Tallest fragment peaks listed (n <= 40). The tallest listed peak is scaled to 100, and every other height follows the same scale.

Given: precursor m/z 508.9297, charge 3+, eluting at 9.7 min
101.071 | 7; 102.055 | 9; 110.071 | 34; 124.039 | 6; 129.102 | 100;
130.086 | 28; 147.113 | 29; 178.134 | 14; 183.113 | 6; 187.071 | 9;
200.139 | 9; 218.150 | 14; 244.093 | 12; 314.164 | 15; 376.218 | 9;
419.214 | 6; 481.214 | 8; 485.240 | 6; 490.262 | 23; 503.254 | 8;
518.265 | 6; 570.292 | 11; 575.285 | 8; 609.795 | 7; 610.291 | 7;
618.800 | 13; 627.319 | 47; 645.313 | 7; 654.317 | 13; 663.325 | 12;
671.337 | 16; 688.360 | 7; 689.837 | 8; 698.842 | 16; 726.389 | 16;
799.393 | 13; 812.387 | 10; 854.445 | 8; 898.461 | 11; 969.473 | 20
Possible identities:
1) KAGEGLDQVHNSAAK (0.99)
Modified residues: none | Elemental formula: C63H105N21O23 | Mass error: -1.3 ppm | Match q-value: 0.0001 | From protein: Carotenoid-cleaving dioxygenase, mitochondrial (BCO2, Q9BYV7) | Organism: Homo sapiens | Measured neutral mass: 1523.767 Da | Order not shown by the fragments: G3-E4, G5-L6
Assigned peaks:
m/z 147.113: y1
m/z 218.150: y2
m/z 376.218: y4
m/z 490.262: y5
m/z 627.319: y6
m/z 314.164: y6++
m/z 726.389: y7
m/z 854.445: y8
m/z 969.473: y9
m/z 485.240: y9++
m/z 570.292: y11++
m/z 663.325: y13++
m/z 698.842: y14++
m/z 200.139: b2
m/z 671.337: b7
m/z 799.393: b8
m/z 898.461: b9
m/z 518.265: b10++
m/z 575.285: b11++
m/z 618.800: b12++
m/z 654.317: b13++
m/z 689.837: b14++
m/z 129.102: y1-H2O
m/z 130.086: y1-NH3
m/z 610.291: y6-NH3
m/z 419.214: y8-NH3++
m/z 183.113: b2-NH3
m/z 609.795: b12-H2O++
m/z 645.313: b13-H2O++
m/z 503.254: precursor-NH3+++
m/z 187.071: internal GE
m/z 244.093: internal DQ
m/z 101.071: Imm-Q
m/z 102.055: Imm-E
m/z 110.071: Imm-H

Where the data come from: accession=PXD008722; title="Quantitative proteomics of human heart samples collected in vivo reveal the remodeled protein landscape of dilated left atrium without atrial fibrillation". Species of origin: Homo sapiens. Experimental condition: material: right atrium biopsy; clinical group: mitral valve regurgitation; fraction: 4. Enzyme used for proteolysis: trypsin. Instrument: Q Exactive, HCD.